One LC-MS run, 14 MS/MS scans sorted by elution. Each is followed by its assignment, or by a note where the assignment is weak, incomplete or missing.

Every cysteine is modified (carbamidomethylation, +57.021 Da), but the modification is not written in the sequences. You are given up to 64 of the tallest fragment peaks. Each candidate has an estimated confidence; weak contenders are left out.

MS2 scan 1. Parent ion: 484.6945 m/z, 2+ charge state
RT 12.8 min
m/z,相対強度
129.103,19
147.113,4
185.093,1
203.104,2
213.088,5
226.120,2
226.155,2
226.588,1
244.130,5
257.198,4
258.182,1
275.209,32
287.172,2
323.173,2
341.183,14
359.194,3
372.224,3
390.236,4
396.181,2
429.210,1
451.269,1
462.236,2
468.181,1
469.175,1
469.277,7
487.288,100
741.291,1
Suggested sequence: unknown

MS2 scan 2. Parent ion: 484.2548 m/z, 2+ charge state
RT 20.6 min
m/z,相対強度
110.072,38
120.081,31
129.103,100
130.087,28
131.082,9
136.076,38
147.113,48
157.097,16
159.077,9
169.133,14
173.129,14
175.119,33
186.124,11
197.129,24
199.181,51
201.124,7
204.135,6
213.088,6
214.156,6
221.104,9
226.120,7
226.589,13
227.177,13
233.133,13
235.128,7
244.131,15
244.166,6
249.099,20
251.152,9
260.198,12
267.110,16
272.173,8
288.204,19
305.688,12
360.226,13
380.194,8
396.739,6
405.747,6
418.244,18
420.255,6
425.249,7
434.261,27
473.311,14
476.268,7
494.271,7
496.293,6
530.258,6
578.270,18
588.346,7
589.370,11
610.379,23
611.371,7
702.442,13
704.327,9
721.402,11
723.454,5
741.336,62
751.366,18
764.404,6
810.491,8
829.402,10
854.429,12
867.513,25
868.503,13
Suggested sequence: IIYCATAR
Confidence: 80%
Peak labels: [(136.076, "imm. Y"), (175.119, "y1"), (199.181, "a2"), (227.177, "b2"), (418.244, "y4"), (578.270, "y5"), (741.336, "y6"), (854.429, "y7")]
Looks chimeric with: VGSLHIGGVK, 2+, precursor 483.79. Ions: y1 147.113, b2 157.097, b3 244.131, y4 360.226, y5 473.311, b5 494.271, b8 721.402, y7 723.454, y8 810.491, y9 867.513

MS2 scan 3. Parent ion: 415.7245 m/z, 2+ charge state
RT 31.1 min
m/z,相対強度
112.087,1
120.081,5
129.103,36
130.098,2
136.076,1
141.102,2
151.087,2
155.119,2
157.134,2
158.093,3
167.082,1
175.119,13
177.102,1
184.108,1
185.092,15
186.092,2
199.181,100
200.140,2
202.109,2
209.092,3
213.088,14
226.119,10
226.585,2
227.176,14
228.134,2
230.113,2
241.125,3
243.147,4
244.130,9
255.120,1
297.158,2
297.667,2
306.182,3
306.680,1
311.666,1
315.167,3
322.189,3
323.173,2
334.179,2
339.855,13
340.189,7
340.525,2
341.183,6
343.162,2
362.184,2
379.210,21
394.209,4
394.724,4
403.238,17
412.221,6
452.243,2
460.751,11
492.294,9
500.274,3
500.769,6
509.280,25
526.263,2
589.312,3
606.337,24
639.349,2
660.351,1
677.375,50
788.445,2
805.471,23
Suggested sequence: unassigned

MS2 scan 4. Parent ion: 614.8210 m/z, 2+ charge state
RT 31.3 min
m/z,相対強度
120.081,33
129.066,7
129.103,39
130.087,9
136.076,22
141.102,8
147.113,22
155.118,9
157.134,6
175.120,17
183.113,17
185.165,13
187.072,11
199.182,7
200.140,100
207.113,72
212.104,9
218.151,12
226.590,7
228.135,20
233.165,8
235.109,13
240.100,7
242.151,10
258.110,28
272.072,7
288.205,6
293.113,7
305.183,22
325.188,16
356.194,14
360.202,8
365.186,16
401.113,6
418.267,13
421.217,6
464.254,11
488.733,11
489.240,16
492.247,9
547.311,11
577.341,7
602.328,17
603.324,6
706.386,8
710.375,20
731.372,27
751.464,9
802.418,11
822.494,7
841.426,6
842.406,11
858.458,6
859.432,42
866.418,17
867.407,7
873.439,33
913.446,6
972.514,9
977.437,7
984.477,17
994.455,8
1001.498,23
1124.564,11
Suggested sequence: no confident match

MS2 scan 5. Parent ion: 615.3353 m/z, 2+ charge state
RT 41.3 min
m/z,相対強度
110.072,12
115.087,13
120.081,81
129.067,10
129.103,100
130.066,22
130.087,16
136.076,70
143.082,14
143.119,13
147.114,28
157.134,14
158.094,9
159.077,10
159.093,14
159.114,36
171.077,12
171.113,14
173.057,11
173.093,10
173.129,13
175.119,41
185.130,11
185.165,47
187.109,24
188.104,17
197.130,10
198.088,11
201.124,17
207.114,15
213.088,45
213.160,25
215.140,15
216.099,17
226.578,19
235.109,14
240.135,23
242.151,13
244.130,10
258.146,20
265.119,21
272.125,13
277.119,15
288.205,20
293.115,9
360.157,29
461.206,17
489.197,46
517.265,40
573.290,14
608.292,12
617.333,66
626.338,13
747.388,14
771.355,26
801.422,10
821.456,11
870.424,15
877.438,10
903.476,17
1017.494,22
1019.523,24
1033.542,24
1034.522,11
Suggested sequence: no peptide assigned

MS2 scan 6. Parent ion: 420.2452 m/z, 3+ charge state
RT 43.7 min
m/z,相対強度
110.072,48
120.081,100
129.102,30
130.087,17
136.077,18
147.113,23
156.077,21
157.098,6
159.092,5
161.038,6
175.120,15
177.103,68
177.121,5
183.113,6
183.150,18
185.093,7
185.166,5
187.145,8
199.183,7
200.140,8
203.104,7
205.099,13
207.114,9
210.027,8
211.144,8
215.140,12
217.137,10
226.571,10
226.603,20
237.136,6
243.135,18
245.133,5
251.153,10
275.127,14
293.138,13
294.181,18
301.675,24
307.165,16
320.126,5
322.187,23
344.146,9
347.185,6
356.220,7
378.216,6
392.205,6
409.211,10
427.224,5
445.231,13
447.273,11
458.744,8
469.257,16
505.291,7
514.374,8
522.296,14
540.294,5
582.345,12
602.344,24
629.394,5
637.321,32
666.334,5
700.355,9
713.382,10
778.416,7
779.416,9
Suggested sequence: TTLELVPLVHH
Confidence: 98%
Peak labels: [(110.072, "imm. H"), (156.077, "y1"), (185.093, "b2-18"), (203.104, "b2"), (275.127, "y2-18"), (293.138, "y2"), (301.675, "y5^2+"), (392.205, "y3"), (427.224, "b4-18"), (445.231, "b4"), (505.291, "y4"), (602.344, "y5")]

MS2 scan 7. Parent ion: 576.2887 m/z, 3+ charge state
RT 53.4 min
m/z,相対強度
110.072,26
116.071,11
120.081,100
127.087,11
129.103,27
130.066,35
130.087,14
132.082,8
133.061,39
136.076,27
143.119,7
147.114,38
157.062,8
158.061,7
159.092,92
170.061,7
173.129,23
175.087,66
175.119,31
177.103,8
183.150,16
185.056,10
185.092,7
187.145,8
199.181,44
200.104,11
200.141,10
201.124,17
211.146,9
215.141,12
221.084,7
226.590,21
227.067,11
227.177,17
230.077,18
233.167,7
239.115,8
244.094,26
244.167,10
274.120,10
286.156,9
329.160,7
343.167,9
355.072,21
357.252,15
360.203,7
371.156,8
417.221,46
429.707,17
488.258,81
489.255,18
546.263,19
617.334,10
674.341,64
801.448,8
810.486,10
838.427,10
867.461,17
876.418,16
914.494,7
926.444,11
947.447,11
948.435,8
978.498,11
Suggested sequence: unknown

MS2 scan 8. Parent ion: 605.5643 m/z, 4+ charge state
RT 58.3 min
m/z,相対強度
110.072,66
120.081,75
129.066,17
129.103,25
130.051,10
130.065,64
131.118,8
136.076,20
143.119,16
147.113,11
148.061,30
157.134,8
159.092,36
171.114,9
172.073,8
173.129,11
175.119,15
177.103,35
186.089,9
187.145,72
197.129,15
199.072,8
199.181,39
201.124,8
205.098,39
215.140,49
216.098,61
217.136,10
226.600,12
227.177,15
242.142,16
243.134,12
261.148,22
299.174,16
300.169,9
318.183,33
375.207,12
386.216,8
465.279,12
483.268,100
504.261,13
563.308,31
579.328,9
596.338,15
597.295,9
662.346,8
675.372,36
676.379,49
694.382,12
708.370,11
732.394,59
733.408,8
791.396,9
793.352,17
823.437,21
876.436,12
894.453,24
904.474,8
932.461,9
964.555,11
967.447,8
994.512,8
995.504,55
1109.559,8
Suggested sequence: unassigned

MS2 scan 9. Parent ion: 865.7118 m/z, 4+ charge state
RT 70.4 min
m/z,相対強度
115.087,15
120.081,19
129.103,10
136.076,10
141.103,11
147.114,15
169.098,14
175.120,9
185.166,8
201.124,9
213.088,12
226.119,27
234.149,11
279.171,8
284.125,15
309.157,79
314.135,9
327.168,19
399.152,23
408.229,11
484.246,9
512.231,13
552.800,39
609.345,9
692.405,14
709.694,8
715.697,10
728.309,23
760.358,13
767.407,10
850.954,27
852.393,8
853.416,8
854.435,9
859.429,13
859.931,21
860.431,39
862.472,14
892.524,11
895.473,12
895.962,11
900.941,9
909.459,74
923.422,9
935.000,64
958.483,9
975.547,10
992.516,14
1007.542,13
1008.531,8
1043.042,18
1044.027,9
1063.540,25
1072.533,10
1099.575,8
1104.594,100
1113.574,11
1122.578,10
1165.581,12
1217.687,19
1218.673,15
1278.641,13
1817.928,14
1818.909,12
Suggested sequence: no reliable match

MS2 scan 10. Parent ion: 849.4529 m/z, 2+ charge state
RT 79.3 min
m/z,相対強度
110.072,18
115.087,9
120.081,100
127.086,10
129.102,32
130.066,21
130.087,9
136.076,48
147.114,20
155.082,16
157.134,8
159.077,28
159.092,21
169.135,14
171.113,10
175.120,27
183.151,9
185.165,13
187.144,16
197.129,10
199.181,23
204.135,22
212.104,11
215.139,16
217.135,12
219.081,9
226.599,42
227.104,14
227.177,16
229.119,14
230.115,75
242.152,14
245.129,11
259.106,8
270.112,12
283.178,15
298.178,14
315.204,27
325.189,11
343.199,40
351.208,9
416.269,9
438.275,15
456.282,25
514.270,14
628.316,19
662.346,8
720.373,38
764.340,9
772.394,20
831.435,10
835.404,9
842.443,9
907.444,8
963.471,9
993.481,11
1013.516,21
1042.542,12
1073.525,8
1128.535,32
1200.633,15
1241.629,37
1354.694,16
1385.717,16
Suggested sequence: no peptide assigned

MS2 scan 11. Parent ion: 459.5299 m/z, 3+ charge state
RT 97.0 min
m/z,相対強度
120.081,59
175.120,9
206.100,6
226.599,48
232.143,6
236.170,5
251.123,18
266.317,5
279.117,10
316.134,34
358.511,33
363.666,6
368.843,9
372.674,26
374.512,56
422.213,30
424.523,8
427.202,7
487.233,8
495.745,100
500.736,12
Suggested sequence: not identified

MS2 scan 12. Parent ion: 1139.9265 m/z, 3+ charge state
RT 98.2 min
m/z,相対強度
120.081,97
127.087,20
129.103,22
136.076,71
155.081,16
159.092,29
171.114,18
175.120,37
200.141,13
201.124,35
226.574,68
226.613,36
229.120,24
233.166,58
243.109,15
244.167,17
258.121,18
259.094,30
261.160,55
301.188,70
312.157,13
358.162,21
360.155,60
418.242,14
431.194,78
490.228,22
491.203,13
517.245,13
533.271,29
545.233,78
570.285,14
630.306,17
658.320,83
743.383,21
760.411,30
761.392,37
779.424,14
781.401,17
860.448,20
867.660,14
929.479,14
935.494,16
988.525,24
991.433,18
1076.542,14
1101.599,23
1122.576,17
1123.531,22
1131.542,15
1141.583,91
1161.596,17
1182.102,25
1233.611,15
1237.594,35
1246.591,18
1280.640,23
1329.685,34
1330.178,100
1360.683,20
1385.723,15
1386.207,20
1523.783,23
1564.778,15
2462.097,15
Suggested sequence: FLLGSNQPSIADLSLVCELMQLQVLDDKDR
Confidence: 90%
Peak labels: [(120.081, "imm. F"), (175.120, "y1"), (233.166, "a2"), (261.160, "b2"), (418.242, "y3"), (533.271, "y4"), (743.383, "b7-17"), (760.411, "b7"), (761.392, "y6"), (860.448, "y7"), (988.525, "y8"), (1101.599, "y9"), (1329.685, "y23^2+"), (1330.178, "y23^2+ isotope"), (1360.683, "y11"), (1564.778, "b28^2+")]

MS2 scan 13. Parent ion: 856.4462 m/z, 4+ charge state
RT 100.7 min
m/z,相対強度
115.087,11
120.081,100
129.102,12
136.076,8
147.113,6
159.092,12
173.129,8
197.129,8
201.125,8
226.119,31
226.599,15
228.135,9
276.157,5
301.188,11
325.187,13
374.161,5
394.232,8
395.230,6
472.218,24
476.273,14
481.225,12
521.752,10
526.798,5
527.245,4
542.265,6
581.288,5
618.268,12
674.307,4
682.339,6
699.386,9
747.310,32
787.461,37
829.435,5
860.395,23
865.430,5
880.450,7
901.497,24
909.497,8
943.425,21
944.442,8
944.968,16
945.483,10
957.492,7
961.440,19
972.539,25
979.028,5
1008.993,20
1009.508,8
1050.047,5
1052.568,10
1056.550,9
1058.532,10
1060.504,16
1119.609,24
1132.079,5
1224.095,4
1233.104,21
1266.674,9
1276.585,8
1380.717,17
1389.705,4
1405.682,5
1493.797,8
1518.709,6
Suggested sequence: not identified
A peptide near this m/z would explain some peaks: RNDTMELTVTDIEKLEQVFSDPQVLNFFANPTITVEK, 5+, precursor 857.25. Ions: y1 147.113, y2 276.157, y4 476.273, b5 618.268, b6 747.310, y7 787.461, b7 860.395, y8 901.497, b8 961.440, y9 972.539, b9 1060.504, y10 1119.609, y11 1266.674, b11 1276.585, y12 1380.717, y13 1493.797, b13 1518.709

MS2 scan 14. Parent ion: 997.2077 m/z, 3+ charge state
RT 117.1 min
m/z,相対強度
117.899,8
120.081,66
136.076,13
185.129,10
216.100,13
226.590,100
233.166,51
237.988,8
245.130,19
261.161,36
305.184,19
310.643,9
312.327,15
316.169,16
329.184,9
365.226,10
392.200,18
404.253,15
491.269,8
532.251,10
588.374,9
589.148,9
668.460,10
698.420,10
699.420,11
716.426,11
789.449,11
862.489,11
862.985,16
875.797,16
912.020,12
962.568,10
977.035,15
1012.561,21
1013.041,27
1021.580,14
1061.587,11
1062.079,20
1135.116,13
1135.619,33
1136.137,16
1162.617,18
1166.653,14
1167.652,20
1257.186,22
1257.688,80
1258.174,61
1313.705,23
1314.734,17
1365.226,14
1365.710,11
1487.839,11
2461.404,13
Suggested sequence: not identified

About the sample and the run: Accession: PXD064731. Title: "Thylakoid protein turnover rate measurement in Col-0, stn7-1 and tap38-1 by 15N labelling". The origin of the sample is Arabidopsis thaliana. Recorded for this sample: strain: Col-0; genotype: wild type; treatment: 15N metabolic labelling. The sample was digested using trypsin. Fragment spectra were generated by HCD and measured on Orbitrap Exploris 240.